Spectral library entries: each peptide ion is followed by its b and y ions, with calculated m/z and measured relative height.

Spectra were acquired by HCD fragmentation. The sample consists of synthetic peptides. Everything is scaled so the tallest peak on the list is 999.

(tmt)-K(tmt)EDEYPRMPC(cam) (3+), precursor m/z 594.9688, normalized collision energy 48
179.0485 Th / 569 [y1]
276.1013 Th / 999 [y2]
294.2177 Th / 50 [b1^2]
358.7390 Th / 80 [b2^2]
407.1417 Th / 110 [y3]
416.2525 Th / 989 [b3^2]
480.7737 Th / 559 [b4^2]
562.3054 Th / 160 [b5^2]
563.2429 Th / 20 [y4]
587.4281 Th / 40 [b1]
610.8318 Th / 50 [b6^2]
660.2956 Th / 170 [y5]
823.3589 Th / 100 [y6]
831.4976 Th / 80 [b3]
952.4016 Th / 120 [y7]
960.5402 Th / 60 [b4]
1067.4285 Th / 30 [y8]
1123.6035 Th / 20 [b5]
1196.4711 Th / 20 [y9]

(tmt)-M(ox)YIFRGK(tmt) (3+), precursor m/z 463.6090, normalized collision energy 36
217.1522 Th / 17 [y2^2]
295.2028 Th / 69 [y3^2]
368.7370 Th / 86 [y4^2]
376.2757 Th / 172 [y1]
377.2056 Th / 138 [b1]
425.2790 Th / 86 [y5^2]
433.2972 Th / 999 [y2]
506.8107 Th / 344 [y6^2]
540.2689 Th / 172 [b2]
653.3530 Th / 69 [b3]

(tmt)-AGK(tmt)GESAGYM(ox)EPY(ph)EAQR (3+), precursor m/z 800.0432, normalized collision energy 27
175.1190 Th / 190 [y1]
301.2073 Th / 70 [b1]
303.1775 Th / 70 [y2]
358.2470 Th / 50 [b3^2]
374.2146 Th / 210 [y3]
422.1735 Th / 80 [y6^2]
451.2790 Th / 400 [b5^2]
494.7950 Th / 100 [b6^2]
530.3136 Th / 240 [b7^2]
558.8243 Th / 110 [b8^2]
640.3560 Th / 270 [b9^2]
641.7441 Th / 40 [y9^2]
713.8737 Th / 290 [b10^2]
778.3950 Th / 999 [b11^2]
843.3397 Th / 460 [y6]
972.3823 Th / 50 [y7]
1012.9575 Th / 90 [b14^2]
1048.4761 Th / 60 [b15^2]
1049.4612 Th / 70 [y16^2]
1112.5054 Th / 110 [b16^2]
1119.4176 Th / 30 [y8]
1339.5024 Th / 40 [y10]
1497.5715 Th / 40 [y12]

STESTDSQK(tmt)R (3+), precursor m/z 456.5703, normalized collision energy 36
175.1190 Th / 160 [y1]
189.0870 Th / 280 [b2]
374.2374 Th / 779 [y4^2]
431.7508 Th / 180 [y5^2]
482.2747 Th / 260 [y6^2]
525.7907 Th / 999 [y7^2]
590.3120 Th / 929 [y8^2]

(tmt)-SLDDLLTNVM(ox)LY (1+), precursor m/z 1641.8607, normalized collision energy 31
317.2022 Th / 60 [b1]
430.2863 Th / 60 [b2]
442.2006 Th / 20 [y3]
545.3132 Th / 320 [b3]
660.3402 Th / 999 [b4]
773.4243 Th / 669 [b5]
886.5083 Th / 739 [b6]
987.5560 Th / 390 [b7]
1101.5989 Th / 729 [b8]
1200.6674 Th / 579 [b9]
1347.7028 Th / 140 [b10]
1460.7867 Th / 50 [b11]

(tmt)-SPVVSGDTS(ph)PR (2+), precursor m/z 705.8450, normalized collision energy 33
175.1190 Th / 80 [y1]
272.1717 Th / 999 [y2]
317.2022 Th / 380 [b1]
513.3234 Th / 80 [b3]
540.2178 Th / 80 [y4]
612.3918 Th / 90 [b4]
699.4238 Th / 40 [b5]
756.4453 Th / 20 [b6]
799.2982 Th / 20 [y7]
871.4723 Th / 440 [b7]
1094.4878 Th / 40 [y10]

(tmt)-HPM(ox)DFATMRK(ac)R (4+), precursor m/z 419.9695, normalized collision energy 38
175.1190 Th / 160 [y1]
184.1182 Th / 120 [b1^2]
232.6446 Th / 40 [b2^2]
306.1623 Th / 20 [b3^2]
316.6867 Th / 50 [y4^2]
345.2245 Th / 80 [y2]
363.6758 Th / 80 [b4^2]
367.2291 Th / 999 [b1]
402.7291 Th / 140 [y6^2]
437.2100 Th / 20 [b5^2]
437.5497 Th / 30 [y10^3]
472.7285 Th / 10 [b6^2]
476.2633 Th / 789 [y7^2]
533.7767 Th / 430 [y8^2]
607.2944 Th / 60 [y9^2]
733.4138 Th / 10 [y5]

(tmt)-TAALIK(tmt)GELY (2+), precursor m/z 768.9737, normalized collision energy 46
182.0812 Th / 10 [y1]
331.2179 Th / 320 [b1]
402.2550 Th / 509 [b2]
473.2921 Th / 999 [b3]
528.8627 Th / 30 [b6^2]
557.3734 Th / 30 [b7^2]
586.3762 Th / 619 [b4]
621.8947 Th / 30 [b8^2]
699.4603 Th / 130 [b5]
838.4872 Th / 80 [y5]
951.5712 Th / 30 [y6]
1064.6553 Th / 10 [y7]

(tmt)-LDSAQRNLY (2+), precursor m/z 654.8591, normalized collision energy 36
182.0812 Th / 114 [y1]
343.2543 Th / 171 [b1]
450.7587 Th / 342 [b6^2]
458.2812 Th / 628 [b2]
507.7801 Th / 314 [b7^2]
545.3132 Th / 257 [b3]
564.3221 Th / 114 [b8^2]
565.3093 Th / 114 [y4]
616.3503 Th / 571 [b4]
744.4089 Th / 400 [b5]
851.4370 Th / 999 [y7]
966.4639 Th / 342 [y8]